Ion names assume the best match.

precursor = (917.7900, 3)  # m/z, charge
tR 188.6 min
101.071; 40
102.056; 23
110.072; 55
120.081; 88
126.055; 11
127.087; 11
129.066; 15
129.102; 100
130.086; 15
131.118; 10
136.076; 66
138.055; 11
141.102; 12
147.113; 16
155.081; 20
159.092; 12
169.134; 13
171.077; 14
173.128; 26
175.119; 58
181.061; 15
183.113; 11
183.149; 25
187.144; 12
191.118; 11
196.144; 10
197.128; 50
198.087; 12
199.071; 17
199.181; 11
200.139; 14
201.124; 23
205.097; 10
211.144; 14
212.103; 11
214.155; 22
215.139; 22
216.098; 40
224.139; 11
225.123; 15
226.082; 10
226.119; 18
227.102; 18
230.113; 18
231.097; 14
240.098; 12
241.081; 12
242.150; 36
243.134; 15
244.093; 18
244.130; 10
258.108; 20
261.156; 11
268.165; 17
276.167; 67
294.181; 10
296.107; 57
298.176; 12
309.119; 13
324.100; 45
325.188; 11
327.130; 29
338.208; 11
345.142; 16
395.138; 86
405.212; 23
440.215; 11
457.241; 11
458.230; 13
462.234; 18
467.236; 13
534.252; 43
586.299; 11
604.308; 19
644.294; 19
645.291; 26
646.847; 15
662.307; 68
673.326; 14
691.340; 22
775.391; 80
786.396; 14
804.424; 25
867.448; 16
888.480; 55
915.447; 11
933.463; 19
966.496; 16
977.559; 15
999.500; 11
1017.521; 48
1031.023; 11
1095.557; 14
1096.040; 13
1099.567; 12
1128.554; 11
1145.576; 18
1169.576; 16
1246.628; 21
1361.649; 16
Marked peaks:
175.119: y1+ +R
276.167: y2+ +T
405.212: y3+ +E
534.252: y4+ +E
662.307: y5+ +Q
775.391: y6+ +L
888.480: y7+ +L
1017.521: y8+ +E
1145.576: y9+ +Q
1246.628: y10+ +T
1361.649: y11+ +D
462.234: b4+
604.308: b6+ +AA
691.340: b7+ +S
804.424: b8+ +L
933.463: b9+ +E
467.236: b9++
644.294: y5-H2O+
645.291: y5-NH3+
999.500: y8-H2O+
1128.554: y9-NH3+
586.299: b6-H2O+
673.326: b7-H2O+
915.447: b9-H2O+
458.230: b9-H2O++
191.118: a2+
212.103: internal AAS-H2O
230.113: internal AAS
258.108: internal DAA
327.130: internal ESQ-H2O
345.142: internal ESQ
457.241: internal SQLQ
101.071: imm. Q
102.056: imm. E
120.081: imm. F
Best match: FAKDAASLESQLQDTQELLQEETR as its M+1 isotope
Confidence in the match: very likely
Alternatives: none close
Mods: none | Elemental formula: C116H188N32O45 | Explained intensity: 43% | Protein: Myosin-10 (MYH10, P35580) | Location: 1306-1329 | Taxon: Homo sapiens | Order not fixed by the main ion series: F1-D4, S10-Q13

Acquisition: organism=Homo sapiens. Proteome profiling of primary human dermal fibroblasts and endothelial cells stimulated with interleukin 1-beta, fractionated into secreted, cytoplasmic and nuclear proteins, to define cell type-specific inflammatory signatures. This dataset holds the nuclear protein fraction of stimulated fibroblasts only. The peptides come from proteins digested with trypsin. Fragmentation used: HCD.